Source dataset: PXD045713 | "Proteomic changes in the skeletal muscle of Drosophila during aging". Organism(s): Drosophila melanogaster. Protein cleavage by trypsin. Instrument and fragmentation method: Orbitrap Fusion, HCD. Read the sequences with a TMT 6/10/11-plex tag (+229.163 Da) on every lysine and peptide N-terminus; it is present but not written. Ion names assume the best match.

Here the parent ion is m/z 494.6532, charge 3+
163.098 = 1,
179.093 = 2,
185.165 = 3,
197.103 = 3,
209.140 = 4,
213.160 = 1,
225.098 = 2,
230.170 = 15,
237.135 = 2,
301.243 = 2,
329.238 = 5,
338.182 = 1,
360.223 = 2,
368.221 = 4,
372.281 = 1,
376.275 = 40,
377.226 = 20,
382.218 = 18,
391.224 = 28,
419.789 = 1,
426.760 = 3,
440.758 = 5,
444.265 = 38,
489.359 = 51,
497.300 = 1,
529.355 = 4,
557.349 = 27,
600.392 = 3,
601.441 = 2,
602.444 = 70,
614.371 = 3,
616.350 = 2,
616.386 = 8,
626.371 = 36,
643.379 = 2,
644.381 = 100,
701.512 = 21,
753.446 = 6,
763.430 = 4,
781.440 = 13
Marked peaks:
* 376.28 = y_1
* 489.36 = y_2
* 602.44 = y_3
* 701.51 = y_4
* 419.79 = y_5 2+
* 329.24 = b_1
* 444.27 = b_2
* 557.35 = b_3
* 644.38 = b_4
* 781.44 = b_5
* 391.22 = b_5 2+
* 440.76 = b_6 2+
* 497.30 = b_7 2+
* 626.37 = b_4-H2O
* 763.43 = b_5-H2O
* 382.22 = b_5-H2O 2+
* 301.24 = a_1
* 529.36 = a_3
* 616.39 = a_4
* 753.45 = a_5
* 185.17 = int. VL-CO
* 197.10 = int. SH-CO
* 209.14 = int. HV-CO
* 213.16 = int. VL
* 225.10 = int. SH
* 237.14 = int. HV
* 338.18 = int. ISH
* 230.17 = tag ion
What it could be:
- VDISHVLLK [0.99]
Share of listed intensity explained: 92%
Backbone bonds with an ion: 8 of 8
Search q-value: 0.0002
From protein: Microtubule-associated protein futsch (futsch, Q9W596)
Protein positions: 1359-1367
Organism: Drosophila melanogaster
Neutral mass: 1480.938 Da
Residues whose order the peaks leave open: none